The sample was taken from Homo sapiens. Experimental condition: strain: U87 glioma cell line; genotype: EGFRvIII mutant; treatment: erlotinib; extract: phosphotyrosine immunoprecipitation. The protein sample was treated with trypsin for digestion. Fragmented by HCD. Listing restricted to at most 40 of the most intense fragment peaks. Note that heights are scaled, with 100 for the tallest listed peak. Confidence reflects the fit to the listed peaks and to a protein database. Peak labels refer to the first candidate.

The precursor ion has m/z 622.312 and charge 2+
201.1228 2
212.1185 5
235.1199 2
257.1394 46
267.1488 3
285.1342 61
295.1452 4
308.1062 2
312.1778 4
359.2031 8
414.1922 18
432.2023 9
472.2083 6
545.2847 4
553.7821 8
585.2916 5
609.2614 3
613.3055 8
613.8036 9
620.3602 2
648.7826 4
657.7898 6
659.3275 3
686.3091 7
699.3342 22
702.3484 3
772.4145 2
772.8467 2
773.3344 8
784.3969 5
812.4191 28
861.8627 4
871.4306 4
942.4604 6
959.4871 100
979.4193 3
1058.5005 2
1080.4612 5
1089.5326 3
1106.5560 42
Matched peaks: y2 at 312.1778, y3 at 472.2083, y4 at 585.2916, y5 at 699.3342, y6 at 812.4191, y7 at 959.4871, y8 at 1106.5560, y8²⁺ at 553.7821, b2 at 285.1342, b3 at 432.2023, b4 at 545.2847, b5 at 659.3275, b6 at 772.4145, y7-NH3 at 942.4604, y8-NH3 at 1089.5326, b3-H2O at 414.1922, a2 at 257.1394, precursor-H2O²⁺ at 613.3055, precursor-NH3²⁺ at 613.8036, internal-FF-CO at 267.1488, internal-FF at 295.1452
Sequence: HFFINIC[Carbamidomethyl]HR
Estimated probability: 99%
Modified residues: carbamidomethylation on C7
Theoretical neutral mass: 1242.6080 Da
Species: Homo sapiens
Order taken from the database: H8-R9